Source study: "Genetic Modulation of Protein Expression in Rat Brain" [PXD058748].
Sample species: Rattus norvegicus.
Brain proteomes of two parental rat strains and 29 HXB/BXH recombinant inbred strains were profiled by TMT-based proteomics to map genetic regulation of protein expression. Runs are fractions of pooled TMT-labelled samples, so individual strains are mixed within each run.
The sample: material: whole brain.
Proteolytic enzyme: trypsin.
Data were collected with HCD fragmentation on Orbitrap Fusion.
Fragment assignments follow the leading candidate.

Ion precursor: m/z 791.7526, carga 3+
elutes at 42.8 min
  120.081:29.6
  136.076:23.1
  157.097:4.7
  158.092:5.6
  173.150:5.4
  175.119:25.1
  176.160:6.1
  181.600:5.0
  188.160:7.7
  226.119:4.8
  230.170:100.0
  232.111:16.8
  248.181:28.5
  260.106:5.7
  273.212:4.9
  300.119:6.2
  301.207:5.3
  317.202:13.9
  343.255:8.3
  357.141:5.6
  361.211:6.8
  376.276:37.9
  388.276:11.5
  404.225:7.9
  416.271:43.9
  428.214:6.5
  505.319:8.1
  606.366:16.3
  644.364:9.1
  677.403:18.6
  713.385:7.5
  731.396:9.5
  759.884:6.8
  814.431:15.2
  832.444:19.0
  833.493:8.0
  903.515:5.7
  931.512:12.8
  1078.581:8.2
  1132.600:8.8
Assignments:
376.28,y(1) +K(tmt)
505.32,y(2) +E
606.37,y(3) +T
677.40,y(4) +A
833.49,y(6) +GV
1132.60,y(9) +PSD
317.20,b(1) +(tmt)-S
416.27,b(2) +V
644.36,b(4) +PM
731.40,b(5) +S
832.44,b(6) +T
931.51,b(7) +V
1078.58,b(8) +F
713.39,b(5)-H2O
814.43,b(6)-H2O
388.28,a(2)
903.52,a(7)
157.10,int. GV
300.12,int. PSD
357.14,int. PSDG
120.08,immonium F
136.08,immonium Y
230.17,tag ion
Peptide matches:
1) (tmt)-SVPMSTVFYPSDGVATEK(tmt) | 0.99
Mods: a TMT 6/10/11-plex tag on the N-terminus and a TMT 6/10/11-plex tag on K18; Elemental formula: C101[13C]8H171N21[15N]2O33S; Calculated monoisotopic mass: 2372.2339 Da; Precursor mass error: +0.9 ppm; Matched intensity: 73%; Bond coverage: 13 of 17; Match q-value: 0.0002; Neutral mass: 2372.236 Da; Residues the ladder does not order: P3-M4, P10-D12, G13-V14